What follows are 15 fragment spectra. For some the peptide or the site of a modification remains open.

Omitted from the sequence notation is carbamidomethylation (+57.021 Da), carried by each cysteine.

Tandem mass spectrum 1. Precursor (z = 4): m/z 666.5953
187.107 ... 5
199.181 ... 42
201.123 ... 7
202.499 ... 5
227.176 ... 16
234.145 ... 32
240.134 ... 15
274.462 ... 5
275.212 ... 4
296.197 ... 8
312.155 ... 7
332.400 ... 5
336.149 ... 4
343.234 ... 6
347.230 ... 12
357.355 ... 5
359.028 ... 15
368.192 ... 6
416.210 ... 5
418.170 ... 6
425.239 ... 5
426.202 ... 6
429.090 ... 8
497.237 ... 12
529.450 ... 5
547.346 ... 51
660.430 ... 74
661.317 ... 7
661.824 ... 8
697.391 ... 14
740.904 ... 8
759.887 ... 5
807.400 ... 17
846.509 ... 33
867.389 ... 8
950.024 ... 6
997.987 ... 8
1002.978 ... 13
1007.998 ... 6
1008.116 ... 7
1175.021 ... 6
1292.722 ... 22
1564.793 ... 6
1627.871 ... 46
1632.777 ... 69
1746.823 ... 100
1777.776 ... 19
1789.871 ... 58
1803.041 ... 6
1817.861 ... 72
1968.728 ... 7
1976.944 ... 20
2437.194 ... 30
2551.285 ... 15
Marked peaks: 234.145: y2+, 347.230: y3+, 547.346: y5+, 660.430: y6+, 846.509: y7+, 997.987: y18++, 2437.194: y22+, 227.176: b2+, 1632.777: b15+, 1746.823: b16+, 1817.861: b17+, 1976.944: y18-H2O+, 425.239: b4-H2O+, 199.181: a2+, 1789.871: a17+, 201.123: int SL, 312.155: int PVD, 426.202: int PVDN, 497.237: int PVDNA
Likeliest peptide: LLESLLDSQNVAPVDNAWISLISK, carrying a calcium ion in place of two protons (+37.947 Da) at an undetermined site
Probability correct: 0.40

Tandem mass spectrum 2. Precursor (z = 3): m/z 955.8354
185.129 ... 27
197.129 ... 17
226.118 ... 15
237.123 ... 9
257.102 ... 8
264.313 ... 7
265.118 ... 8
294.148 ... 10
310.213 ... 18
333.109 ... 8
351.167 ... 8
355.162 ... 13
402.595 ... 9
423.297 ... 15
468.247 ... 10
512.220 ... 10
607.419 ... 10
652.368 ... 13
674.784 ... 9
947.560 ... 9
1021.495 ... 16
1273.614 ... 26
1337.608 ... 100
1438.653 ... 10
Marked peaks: 294.148: y2+, 512.220: y4+, 1337.608: y11+, 1438.653: y12+, 185.129: b2+, 607.419: b6+, 1273.614: y11-CH4SO+, 197.129: int PV, 226.118: int PQ, 237.123: int TY-CO, 265.118: int TY, 310.213: int LPV, 355.162: int PQE, 423.297: int ILPV, 468.247: int PQEI, 652.368: int PVILND
Likeliest peptide: AILPVILNDLVTYTPQEIQETSMM(ox)K via the M+2 peak
Probability correct: 0.80
Close rivals: AILPVILNDLVTYTPQEIQETSM(ox)MK via the M+2 peak 0.10
The doubt is over which residue is modified.
Protein's organism: Saccharomyces cerevisiae

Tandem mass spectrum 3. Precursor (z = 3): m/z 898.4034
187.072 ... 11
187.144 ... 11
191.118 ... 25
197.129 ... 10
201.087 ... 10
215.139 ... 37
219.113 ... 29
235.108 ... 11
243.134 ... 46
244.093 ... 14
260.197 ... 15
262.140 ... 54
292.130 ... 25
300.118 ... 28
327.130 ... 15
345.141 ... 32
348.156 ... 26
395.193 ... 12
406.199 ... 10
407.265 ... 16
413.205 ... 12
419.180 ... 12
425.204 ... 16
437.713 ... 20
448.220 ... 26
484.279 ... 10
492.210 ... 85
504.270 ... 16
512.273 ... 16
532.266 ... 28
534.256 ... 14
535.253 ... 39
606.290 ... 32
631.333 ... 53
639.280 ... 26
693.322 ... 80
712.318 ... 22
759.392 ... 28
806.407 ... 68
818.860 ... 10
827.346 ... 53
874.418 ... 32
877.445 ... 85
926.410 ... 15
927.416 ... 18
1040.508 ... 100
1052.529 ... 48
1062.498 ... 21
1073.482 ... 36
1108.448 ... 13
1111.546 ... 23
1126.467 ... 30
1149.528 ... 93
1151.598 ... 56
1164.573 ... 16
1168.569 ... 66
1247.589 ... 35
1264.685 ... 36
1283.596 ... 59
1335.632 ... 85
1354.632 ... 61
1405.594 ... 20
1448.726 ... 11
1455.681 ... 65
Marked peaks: 262.140: y2+, 425.204: y3+, 712.318: y6+, 827.346: y7+, 926.410: y8+, 1073.482: y9+, 243.134: b2+, 215.139: a2+, 927.416: y8+ isotope
Likeliest peptide: LEPDSIVYANGESDEFVDASEYKD via the M+1 peak
Probability correct: 0.80
Close rivals: LEPDSIVYAN(deam)GESDEFVDASEYKD 0.05
Either deamidation, or the instrument picked a heavier isotope.
Protein's organism: Saccharomyces cerevisiae

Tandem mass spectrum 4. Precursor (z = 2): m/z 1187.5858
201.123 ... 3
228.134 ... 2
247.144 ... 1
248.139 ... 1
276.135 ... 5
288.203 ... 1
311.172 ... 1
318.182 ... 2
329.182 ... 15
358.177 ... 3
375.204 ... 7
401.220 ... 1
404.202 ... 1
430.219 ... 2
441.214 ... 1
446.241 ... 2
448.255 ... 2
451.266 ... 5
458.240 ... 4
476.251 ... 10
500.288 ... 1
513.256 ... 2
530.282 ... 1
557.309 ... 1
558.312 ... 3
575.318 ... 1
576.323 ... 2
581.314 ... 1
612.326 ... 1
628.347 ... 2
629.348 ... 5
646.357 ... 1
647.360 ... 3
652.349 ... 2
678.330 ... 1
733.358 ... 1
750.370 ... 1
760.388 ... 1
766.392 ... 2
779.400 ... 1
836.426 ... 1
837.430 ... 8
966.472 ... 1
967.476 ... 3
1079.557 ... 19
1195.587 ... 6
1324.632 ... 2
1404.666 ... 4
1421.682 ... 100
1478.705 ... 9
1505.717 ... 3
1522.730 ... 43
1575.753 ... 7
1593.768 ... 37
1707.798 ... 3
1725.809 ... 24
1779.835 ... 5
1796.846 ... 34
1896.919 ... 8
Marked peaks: nothing assigned
Likeliest peptide: no reliable match

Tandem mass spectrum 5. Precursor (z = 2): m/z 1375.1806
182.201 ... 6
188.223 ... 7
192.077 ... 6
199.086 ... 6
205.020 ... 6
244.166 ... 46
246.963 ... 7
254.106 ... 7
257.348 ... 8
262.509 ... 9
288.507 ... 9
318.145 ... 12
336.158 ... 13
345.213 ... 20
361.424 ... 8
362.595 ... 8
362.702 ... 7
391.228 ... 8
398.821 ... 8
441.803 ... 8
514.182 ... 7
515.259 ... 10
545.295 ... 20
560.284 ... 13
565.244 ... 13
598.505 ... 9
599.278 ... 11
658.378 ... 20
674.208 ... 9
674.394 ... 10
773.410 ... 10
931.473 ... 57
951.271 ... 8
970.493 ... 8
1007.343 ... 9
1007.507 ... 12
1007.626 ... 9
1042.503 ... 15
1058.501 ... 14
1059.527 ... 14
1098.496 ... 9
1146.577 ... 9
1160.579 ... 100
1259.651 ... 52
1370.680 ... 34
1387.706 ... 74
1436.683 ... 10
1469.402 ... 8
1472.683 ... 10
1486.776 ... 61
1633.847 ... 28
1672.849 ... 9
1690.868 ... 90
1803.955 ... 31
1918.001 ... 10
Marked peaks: 244.166: y2+, 345.213: y3+, 545.295: y5+, 658.378: y6+, 773.410: y7+, 931.473: y9+, 1059.527: y10+, 1160.579: y11+, 1259.651: y12+, 1387.706: y13+, 1486.776: y14+, 1633.847: y15+, 1690.868: y16+, 1803.955: y17+, 1918.001: y18+, 336.158: b3+, 1058.501: b10+, 1042.503: y10-NH3+, 1370.680: y13-NH3+, 1672.849: y16-H2O+, 318.145: b3-H2O+, 1098.496: b11-NH3+, 1472.683: b14-NH3+
Likeliest peptide: TSFYGAGFNLGFVQVTQGTDIEATPK via the M+1 peak
Probability correct: 0.99
Theoretical neutral mass: 2747.3443 Da; Explained intensity: 73%; Protein's organism: Saccharomyces cerevisiae

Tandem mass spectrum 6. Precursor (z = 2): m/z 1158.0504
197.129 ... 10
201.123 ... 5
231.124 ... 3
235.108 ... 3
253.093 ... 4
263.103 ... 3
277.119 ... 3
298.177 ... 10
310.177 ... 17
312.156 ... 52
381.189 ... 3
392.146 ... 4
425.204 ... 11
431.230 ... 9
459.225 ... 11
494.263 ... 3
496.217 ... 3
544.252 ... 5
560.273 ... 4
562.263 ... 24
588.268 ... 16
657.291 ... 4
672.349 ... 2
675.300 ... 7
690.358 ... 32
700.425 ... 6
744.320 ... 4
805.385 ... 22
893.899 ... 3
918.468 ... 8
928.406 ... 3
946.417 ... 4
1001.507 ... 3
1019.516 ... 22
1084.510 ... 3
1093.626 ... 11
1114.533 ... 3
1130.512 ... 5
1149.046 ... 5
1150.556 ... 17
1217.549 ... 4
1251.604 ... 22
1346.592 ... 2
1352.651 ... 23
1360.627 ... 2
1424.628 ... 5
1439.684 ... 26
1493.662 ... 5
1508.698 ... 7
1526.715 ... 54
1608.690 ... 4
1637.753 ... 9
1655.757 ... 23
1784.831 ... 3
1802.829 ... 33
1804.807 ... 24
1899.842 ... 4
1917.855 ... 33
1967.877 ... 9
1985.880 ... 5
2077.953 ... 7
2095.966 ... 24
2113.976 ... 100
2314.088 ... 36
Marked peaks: 310.177: y2+, 425.204: y3+, 562.263: y4+, 690.358: y5+, 805.385: y6+, 918.468: y7+, 1019.516: y8+, 1150.556: y9+, 1251.604: y10+, 1352.651: y11+, 1439.684: y12+, 1526.715: y13+, 1655.757: y14+, 1802.829: y15+, 1917.855: y16+, 2113.976: y18+, 201.123: b2+, 298.177: b3+, 544.252: y4-H2O+, 672.349: y5-H2O+, 1001.507: y8-H2O+, 1508.698: y13-H2O+, 1637.753: y14-H2O+, 1784.831: y15-H2O+, 1899.842: y16-H2O+, 2095.966: y18-H2O+, 494.263: b5-H2O+, 1149.046: parent-NH3++, 2314.088: parent+, 197.129: int PV, 235.108: int DF-CO, 253.093: int HD, 263.103: int DF, 277.119: int FE, 312.156: int PVD, 381.189: int DKH, 392.146: int DFE, 459.225: int PVDF, 496.217: int DKHD, 588.268: int PVDFE, 675.300: int PVDFES
Likeliest peptide: SLPVDFESSTTMTIDKHDYK via the M+1 peak
Probability correct: 0.99
Theoretical neutral mass: 2313.0835 Da; Explained intensity: 85%; Protein's organism: Saccharomyces cerevisiae

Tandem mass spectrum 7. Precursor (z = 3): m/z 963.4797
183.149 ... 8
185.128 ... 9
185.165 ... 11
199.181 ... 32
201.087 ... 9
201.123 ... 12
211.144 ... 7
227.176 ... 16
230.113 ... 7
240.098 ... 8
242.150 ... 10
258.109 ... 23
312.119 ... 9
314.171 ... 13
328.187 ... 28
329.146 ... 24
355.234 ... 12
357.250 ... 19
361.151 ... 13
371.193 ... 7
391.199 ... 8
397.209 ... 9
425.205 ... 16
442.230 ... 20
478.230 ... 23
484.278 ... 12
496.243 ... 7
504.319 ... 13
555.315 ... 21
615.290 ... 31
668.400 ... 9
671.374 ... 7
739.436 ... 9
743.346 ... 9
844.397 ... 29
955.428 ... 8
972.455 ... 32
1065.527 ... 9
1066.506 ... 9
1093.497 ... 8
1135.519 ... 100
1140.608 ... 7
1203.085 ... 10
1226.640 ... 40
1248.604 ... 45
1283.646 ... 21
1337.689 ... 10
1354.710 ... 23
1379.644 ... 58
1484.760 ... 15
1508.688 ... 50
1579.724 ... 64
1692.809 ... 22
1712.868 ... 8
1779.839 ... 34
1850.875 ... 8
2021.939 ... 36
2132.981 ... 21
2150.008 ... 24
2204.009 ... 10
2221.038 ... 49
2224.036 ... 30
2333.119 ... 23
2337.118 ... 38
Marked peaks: 391.199: y3+, 478.230: y4+, 615.290: y5+, 743.346: y6+, 844.397: y7+, 972.455: y8+, 1135.519: y9+, 1248.604: y10+, 1379.644: y11+, 1508.688: y12+, 1579.724: y13+, 1692.809: y14+, 1779.839: y15+, 1850.875: y16+, 2021.939: y18+, 2150.008: y19+, 2221.038: y20+, 1203.085: y22++, 227.176: b2+, 355.234: b3+, 484.278: b4+, 555.315: b5+, 668.400: b6+, 739.436: b7+, 955.428: y8-NH3+, 2132.981: y19-NH3+, 1066.506: y19-H2O++, 2204.009: y20-NH3+, 199.181: a2+, 185.128: int AL, 201.087: int EA, 201.123: int SL, 230.113: int QT, 240.098: int QE-H2O, 242.150: int IQ, 258.109: int QE, 314.171: int EAL, 329.146: int QEA, 371.193: int IQE, 442.230: int IQEA
Likeliest peptide: LIQEALAQGNASLAEMIYQTQHSFD(-h2o)K
Probability correct: 0.85
Theoretical neutral mass: 2887.4174 Da; Explained intensity: 71%; Protein's organism: Saccharomyces cerevisiae

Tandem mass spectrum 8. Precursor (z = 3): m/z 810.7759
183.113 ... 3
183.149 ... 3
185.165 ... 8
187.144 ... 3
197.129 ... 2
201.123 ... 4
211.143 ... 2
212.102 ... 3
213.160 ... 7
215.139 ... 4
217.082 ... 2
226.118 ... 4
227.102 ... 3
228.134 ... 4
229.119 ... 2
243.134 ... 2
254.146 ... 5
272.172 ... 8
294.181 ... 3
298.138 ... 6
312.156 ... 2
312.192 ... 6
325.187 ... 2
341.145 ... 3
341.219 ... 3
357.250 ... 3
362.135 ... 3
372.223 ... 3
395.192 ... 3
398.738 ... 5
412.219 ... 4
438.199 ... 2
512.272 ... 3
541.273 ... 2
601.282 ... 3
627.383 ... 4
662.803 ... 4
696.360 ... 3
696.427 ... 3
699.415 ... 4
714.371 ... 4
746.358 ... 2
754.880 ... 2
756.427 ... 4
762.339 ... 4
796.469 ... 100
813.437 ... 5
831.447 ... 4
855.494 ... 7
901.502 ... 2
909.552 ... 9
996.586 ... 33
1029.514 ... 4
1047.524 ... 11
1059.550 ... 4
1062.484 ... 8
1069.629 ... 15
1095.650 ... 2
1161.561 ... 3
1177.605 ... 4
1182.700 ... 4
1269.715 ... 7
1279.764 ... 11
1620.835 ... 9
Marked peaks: 272.172: y2+, 699.415: y6+, 796.469: y7+, 398.738: y7++, 909.552: y8+, 996.586: y9+, 1095.650: y10+, 1269.715: y12+, 213.160: b2+, 831.447: b8+, 1047.524: b10+, 512.272: b5-H2O+, 714.371: b7-H2O+, 813.437: b8-H2O+, 1029.514: b10-H2O+, 185.165: a2+, 183.113: int VT-H2O, 183.149: int IP-CO, 201.123: int VT, 211.143: int IP, 217.082: int SE, 228.134: int NL, 229.119: int DI, 341.219: int NLI, 412.219: int IPSN
Likeliest peptide: IVTSETTVTDISSVSIPSNLIPR via the M+1 peak
Probability correct: 0.99
Theoretical neutral mass: 2428.3061 Da; Explained intensity: 60%; Protein's organism: Saccharomyces cerevisiae

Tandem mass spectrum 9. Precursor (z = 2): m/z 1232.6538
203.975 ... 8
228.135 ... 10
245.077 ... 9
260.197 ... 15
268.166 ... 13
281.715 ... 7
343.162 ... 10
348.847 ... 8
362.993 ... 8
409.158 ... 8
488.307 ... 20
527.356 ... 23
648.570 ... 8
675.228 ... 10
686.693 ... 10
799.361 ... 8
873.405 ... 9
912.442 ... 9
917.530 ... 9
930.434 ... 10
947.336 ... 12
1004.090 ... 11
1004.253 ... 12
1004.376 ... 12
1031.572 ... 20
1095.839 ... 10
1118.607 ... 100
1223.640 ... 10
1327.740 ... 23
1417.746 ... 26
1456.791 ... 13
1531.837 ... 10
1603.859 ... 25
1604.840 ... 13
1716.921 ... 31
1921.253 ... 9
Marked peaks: 260.197: y2+, 527.356: y5+, 1327.740: y13+, 1456.791: y14+, 1603.859: y15+, 1716.921: y16+, 1223.640: parent-NH3++, 268.166: int GLP
Likeliest peptide: IGEGSFGVLFEGTNMINGLPVAIK via the M+1 peak
Probability correct: 0.90
Theoretical neutral mass: 2462.2879 Da; Explained intensity: 28%; Protein's organism: Saccharomyces cerevisiae

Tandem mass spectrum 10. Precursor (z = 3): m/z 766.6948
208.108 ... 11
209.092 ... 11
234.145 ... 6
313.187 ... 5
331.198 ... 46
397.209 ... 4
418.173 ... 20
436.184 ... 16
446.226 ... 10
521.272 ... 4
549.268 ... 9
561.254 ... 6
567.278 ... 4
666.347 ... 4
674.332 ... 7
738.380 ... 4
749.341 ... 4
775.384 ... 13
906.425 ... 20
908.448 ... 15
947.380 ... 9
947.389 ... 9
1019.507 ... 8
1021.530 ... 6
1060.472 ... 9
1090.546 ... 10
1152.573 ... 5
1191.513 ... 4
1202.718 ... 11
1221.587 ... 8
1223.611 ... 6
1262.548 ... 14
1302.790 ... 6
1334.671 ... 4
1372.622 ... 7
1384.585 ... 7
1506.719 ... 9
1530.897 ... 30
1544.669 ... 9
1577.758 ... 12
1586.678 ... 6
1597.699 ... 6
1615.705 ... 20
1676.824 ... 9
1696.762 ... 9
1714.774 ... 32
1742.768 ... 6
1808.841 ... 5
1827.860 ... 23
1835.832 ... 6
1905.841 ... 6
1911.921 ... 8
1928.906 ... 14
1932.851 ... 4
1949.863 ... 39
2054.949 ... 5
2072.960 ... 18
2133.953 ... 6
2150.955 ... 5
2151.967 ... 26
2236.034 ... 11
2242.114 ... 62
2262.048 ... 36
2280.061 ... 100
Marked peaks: 234.145: y2+, 331.198: y3+, 446.226: y4+, 561.254: y5+, 674.332: y6+, 775.384: y7+, 906.425: y8+, 1019.507: y9+, 1090.546: y10+, 1221.587: y11+, 1334.671: y12+, 1544.669: y14+, 1615.705: y15+, 1714.774: y16+, 1827.860: y17+, 1928.906: y18+, 2072.960: y20+, 2151.967: b21+, 313.187: y3-H2O+, 1597.699: y15-H2O+, 1696.762: y16-H2O+, 2054.949: y20-H2O+, 208.108: b2-H2O+, 209.092: b2-NH3+, 567.278: b6-NH3+, 666.347: b7-NH3+, 947.380: b10-NH3+, 1060.472: b11-NH3+, 1191.513: b12-NH3+, 1262.548: b13-NH3+, 1835.832: b18-NH3+, 1949.863: b19-H2O+, 2133.953: b21-H2O+
Likeliest peptide: QPGSTIVAGDIMAIMTLDDPSK with a calcium ion in place of two protons (+37.947 Da) (unlocalised)
Probability correct: 0.90
Protein's organism: Saccharomyces cerevisiae

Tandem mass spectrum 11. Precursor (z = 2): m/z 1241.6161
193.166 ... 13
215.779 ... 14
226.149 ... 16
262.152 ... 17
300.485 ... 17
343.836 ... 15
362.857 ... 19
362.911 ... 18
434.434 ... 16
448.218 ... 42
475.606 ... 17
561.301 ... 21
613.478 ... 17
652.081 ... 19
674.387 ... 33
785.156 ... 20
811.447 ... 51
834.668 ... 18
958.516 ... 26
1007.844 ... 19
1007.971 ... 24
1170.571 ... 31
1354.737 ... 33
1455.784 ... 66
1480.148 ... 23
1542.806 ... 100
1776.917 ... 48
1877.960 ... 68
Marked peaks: 262.152: y2+, 448.218: y4+, 561.301: y5+, 674.387: y6+, 811.447: y7+, 958.516: y8+, 1354.737: y11+, 1455.784: y12+, 1542.806: y13+, 1776.917: y15+, 1877.960: y16+
Likeliest peptide: GMSSLQTSFSTLPWFHLLGESR via the M+1 peak
Probability correct: 0.99
Theoretical neutral mass: 2480.2158 Da; Explained intensity: 62%; Protein's organism: Saccharomyces cerevisiae

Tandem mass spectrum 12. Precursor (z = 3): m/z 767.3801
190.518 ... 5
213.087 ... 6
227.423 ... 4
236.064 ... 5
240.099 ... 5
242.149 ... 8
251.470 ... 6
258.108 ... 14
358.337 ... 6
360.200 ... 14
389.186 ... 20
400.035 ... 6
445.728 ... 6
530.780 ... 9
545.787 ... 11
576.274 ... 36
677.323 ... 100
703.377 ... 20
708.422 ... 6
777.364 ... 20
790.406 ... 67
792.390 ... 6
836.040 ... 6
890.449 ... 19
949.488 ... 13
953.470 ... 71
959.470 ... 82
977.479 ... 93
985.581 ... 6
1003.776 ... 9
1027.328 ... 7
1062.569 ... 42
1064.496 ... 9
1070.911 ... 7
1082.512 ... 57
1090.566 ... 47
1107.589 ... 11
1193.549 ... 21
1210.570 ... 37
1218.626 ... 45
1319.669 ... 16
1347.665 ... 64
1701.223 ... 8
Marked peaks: 360.200: y3+, 576.274: y5+, 677.323: y6+, 790.406: y7+, 953.470: y8+, 1082.512: y9+, 1210.570: y10+, 777.364: b7+, 389.186: b7++, 890.449: b8+, 445.728: b8++, 977.479: b9+, 1090.566: b10+, 545.787: b10++, 1218.626: b11+, 1347.665: b12+, 1064.496: y9-H2O+, 1193.549: y10-NH3+, 959.470: b9-H2O+, 949.488: a9+, 1062.569: a10+, 1319.669: a12+, 240.099: int QE-H2O, 242.149: int IQ, 258.108: int QE
Likeliest peptide: TGHIRD(-h2o)DISIQEYLTSEANR
Probability correct: 0.40
Close rivals: TGHIRDD(-h2o)ISIQEYLTSEANR 0.40; T(-h2o)GHIRDDISIQEYLTSEANR 0.10
The doubt is over which residue is modified.
Protein's organism: Saccharomyces cerevisiae

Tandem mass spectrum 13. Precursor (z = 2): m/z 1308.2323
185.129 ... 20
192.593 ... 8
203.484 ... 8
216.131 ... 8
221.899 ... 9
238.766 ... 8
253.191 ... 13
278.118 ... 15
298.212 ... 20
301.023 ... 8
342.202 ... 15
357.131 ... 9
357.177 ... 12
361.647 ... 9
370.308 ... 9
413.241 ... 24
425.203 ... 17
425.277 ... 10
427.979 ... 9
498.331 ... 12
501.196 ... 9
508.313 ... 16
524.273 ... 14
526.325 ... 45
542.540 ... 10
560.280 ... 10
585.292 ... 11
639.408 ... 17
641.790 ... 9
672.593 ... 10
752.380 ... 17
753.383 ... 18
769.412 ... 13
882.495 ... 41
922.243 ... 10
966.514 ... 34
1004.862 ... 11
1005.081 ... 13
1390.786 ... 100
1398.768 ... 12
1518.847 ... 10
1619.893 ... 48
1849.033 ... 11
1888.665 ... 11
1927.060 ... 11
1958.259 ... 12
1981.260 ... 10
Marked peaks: 425.203: y3+, 524.273: y4+, 752.380: y6+, 966.514: y8+, 1390.786: y12+, 1518.847: y13+, 1619.893: y14+, 185.129: b2+, 298.212: b3+, 526.325: b5+, 639.408: b6+, 882.495: b8+, 508.313: b5-H2O+, 498.331: a5+, 342.202: int LLD, 357.177: int DIQ, 413.241: int ALLD, 425.277: int PTLI, 753.383: y6+ isotope
Likeliest peptide: IALLDIQDITQPTLITIVEVYDK via the M+1 peak
Probability correct: 0.98
Theoretical neutral mass: 2613.4517 Da; Explained intensity: 63%; Protein's organism: Saccharomyces cerevisiae

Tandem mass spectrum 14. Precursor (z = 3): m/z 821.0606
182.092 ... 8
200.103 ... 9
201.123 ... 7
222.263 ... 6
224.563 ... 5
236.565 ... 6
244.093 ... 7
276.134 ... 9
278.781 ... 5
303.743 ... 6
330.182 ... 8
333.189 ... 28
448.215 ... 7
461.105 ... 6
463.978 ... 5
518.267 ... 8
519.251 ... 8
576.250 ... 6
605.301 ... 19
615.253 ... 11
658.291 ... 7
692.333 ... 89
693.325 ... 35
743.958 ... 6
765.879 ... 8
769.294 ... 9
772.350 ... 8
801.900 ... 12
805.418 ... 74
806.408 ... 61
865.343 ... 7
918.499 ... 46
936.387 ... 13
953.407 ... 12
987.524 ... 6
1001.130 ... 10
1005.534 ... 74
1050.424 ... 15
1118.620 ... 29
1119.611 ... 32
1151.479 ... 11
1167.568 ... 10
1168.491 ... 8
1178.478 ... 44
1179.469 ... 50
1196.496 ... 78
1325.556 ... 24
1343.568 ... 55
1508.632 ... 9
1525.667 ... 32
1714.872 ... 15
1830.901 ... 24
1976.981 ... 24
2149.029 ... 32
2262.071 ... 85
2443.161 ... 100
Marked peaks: 333.189: y3+, 518.267: y5+, 605.301: y6+, 692.333: y7+, 805.418: y8+, 918.499: y9+, 1005.534: y10+, 1118.620: y11+, 765.879: y14++, 1714.872: y16+, 1976.981: y18+, 2262.071: y21+, 200.103: b2+, 1196.496: b11+, 1343.568: b12+, 987.524: y10-H2O+, 182.092: b2-H2O+, 615.253: b6-NH3+, 1178.478: b11-H2O+, 1179.469: b11-NH3+, 1325.556: b12-H2O+, 1525.667: b14-H2O+, 201.123: int IS
Likeliest peptide: QANGNFDIANEFISILSSANGTR + a sodium ion in place of a proton (+21.982 Da) (site open)
Probability correct: 0.90
Protein's organism: Saccharomyces cerevisiae

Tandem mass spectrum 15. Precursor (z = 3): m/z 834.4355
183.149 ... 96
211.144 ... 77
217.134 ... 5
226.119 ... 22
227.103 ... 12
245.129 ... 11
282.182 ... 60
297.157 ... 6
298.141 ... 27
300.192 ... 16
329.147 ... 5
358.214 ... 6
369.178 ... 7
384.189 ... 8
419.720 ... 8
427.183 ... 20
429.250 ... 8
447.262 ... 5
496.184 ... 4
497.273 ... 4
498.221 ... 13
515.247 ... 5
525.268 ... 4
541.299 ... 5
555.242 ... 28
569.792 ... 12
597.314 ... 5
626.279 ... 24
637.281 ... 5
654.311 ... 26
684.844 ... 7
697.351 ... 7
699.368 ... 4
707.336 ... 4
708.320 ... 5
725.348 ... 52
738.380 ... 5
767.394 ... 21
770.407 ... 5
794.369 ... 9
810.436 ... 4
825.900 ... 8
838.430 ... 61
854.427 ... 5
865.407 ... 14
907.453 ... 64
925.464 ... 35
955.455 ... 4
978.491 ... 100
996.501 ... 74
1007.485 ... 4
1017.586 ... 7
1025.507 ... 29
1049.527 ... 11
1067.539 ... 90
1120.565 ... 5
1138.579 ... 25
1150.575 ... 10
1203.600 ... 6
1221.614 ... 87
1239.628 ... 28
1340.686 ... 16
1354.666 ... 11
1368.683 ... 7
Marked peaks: nothing assigned
Likeliest peptide: none found

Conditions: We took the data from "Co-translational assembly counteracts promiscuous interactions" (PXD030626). Species sampled: Saccharomyces cerevisiae. Digest: trypsin. The mass spectrometer was Orbitrap Fusion Lumos. The software merged each recognised isotope cluster into one peak at charge 1.